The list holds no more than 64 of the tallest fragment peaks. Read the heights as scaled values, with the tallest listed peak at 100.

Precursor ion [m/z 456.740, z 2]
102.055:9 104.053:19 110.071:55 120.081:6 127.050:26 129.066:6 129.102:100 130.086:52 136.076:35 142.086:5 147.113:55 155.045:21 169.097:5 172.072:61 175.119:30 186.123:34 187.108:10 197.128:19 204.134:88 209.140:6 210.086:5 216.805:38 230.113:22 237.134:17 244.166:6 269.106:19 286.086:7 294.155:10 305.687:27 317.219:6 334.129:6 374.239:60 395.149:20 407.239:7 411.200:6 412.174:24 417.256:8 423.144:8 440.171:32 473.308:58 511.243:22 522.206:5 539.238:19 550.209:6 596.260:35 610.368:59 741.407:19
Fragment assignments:
m/z 147.113: y1 +K
m/z 204.134: y2 +G
m/z 317.219: y3 +I
m/z 374.239: y4 +G
m/z 473.308: y5 +V
m/z 610.368: y6 +H
m/z 305.687: y6(2+)
m/z 741.407: y7 +M
m/z 172.072: b2 +GN
m/z 440.171: b4 +MH
m/z 539.238: b5 +V
m/z 596.260: b6 +G
m/z 129.102: y1-H2O
m/z 130.086: y1-NH3
m/z 186.123: y2-H2O
m/z 187.108: y2-NH3
m/z 155.045: b2-NH3
m/z 286.086: b3-NH3
m/z 423.144: b4-NH3
m/z 412.174: a4
m/z 511.243: a5
m/z 209.140: HV-CO internal
m/z 237.134: HV internal
m/z 269.106: MH internal
m/z 294.155: HVG internal
m/z 407.239: HVGI internal
m/z 104.053: immonium M
m/z 110.071: immonium H
Interpretation: GNMHVGIGK, 99%
Modifications: none | Elemental formula: C38H65N13O11S | Share of listed intensity explained: 78% | Precursor neutral mass: 911.465 Da

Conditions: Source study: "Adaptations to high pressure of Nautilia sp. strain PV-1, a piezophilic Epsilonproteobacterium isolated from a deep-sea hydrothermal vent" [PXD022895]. The sample material stems from Nautilia sp. PV-1. Cleavage enzyme: trypsin. For these measurements the instrument was Q Exactive HF.